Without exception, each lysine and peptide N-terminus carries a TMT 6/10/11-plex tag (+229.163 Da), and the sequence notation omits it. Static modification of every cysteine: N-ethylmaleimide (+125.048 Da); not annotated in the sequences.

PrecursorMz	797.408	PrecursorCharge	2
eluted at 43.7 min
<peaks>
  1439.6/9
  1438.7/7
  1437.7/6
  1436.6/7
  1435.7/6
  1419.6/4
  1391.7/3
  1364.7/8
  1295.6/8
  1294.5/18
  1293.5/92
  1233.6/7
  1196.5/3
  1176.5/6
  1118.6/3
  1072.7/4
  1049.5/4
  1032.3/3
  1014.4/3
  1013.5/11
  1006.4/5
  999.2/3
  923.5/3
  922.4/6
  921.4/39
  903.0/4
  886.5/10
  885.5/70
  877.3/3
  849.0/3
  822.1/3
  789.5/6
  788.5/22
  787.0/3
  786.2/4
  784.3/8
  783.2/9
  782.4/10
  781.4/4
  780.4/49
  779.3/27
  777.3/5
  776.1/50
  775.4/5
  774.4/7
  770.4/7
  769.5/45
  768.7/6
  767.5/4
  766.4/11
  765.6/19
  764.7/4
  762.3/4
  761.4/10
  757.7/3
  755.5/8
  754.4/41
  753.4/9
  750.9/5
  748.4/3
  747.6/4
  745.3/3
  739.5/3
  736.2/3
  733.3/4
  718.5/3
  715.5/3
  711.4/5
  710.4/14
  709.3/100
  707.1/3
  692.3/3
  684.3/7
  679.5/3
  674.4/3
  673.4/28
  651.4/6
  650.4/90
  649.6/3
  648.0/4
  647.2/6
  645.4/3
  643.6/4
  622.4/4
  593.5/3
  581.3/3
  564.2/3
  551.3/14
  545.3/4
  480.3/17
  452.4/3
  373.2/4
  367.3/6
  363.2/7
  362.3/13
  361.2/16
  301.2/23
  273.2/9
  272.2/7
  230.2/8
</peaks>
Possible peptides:
- APFQPDGAYGWR (confidence 0.99)
Modifications: only the fixed ones
Elemental formula: C72[13C]4H105N18[15N]O19
Calculated monoisotopic mass: 1592.7939 Da
Intensity explained: 43%
Cleavages seen: 8 of 11
Protein match: Tripartite motif-containing protein 14 (Trim14, Q8BVW3)
Taxon: Mus musculus
Precursor neutral mass: 1592.801 Da
Peak assignments:
361.2  y2 +WR
581.3  y4 +YG
709.3  y6 +GA
921.4  y8 +PD
1049.5  y9 +Q
1196.5  y10 +F
1293.5  y11 +P
301.2  b1 +A
545.3  b3 +PF
673.4  b4 +Q
885.5  b6 +PD
1013.5  b8 +GA
1176.5  b9 +Y
1233.6  b10 +G
564.2  y4-NH3
692.3  y6-NH3
753.4  b5-NH3
273.2  a1
645.4  a4
1391.7  a11
788.5  p-H2O++
674.4  b4 isotope
710.4  y6 isotope
886.5  b6 isotope
922.4  y8 isotope
1014.4  b8 isotope
1294.5  y11 isotope

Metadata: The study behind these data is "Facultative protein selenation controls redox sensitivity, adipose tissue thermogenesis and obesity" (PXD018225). The sample comes from Mus musculus. Protein digestion was performed with trypsin. Note that the data were acquired on LTQ Orbitrap Velos with CID fragmentation. Fragments were measured at unit resolution, so match them within 0.5 m/z.